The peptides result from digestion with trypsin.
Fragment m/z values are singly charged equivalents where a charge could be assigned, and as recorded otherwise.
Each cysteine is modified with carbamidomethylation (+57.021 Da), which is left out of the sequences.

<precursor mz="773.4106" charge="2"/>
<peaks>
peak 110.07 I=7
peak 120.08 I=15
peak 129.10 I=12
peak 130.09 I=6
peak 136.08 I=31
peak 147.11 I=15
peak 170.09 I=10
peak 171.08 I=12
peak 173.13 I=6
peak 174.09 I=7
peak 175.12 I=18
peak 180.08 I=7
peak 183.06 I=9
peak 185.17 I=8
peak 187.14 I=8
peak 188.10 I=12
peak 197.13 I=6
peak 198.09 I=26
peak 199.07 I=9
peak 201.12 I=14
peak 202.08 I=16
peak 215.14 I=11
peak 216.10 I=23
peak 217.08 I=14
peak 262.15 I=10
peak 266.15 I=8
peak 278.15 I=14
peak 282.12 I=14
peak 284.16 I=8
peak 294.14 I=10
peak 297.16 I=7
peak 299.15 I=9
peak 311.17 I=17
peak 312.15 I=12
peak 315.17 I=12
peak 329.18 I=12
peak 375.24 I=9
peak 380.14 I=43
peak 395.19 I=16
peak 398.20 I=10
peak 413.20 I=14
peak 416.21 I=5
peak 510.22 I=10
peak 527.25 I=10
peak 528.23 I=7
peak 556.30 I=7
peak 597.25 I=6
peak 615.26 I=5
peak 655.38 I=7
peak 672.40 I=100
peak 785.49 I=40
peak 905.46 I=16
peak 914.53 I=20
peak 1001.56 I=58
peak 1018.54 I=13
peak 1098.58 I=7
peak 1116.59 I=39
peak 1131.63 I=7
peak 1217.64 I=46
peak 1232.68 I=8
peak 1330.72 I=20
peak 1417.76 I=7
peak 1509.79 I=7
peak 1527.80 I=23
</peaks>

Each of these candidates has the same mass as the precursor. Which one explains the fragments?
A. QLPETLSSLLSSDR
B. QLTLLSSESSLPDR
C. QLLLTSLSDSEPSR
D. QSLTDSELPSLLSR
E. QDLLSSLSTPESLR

QSLTDSELPSLLSR, listed as D.

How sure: 0.99
Annotated peaks:
175.12 y(1)
262.15 y(2)
375.24 y(3)
672.40 y(6)
785.49 y(7)
914.53 y(8)
1001.56 y(9)
1116.59 y(10)
1217.64 y(11)
1330.72 y(12)
1417.76 y(13)
216.10 b(2)
329.18 b(3)
655.38 y(6)-NH3
1098.58 y(10)-H2O
198.09 b(2)-H2O
199.07 b(2)-NH3
311.17 b(3)-H2O
312.15 b(3)-NH3
413.20 b(4)-NH3
527.25 b(5)-H2O
528.23 b(5)-NH3
615.26 b(6)-NH3
188.10 a(2)
173.13 int(SL-CO)
187.14 int(LT-CO)
197.13 int(LT-H2O)
201.12 int(SL)
215.14 int(LT)
217.08 int(TD)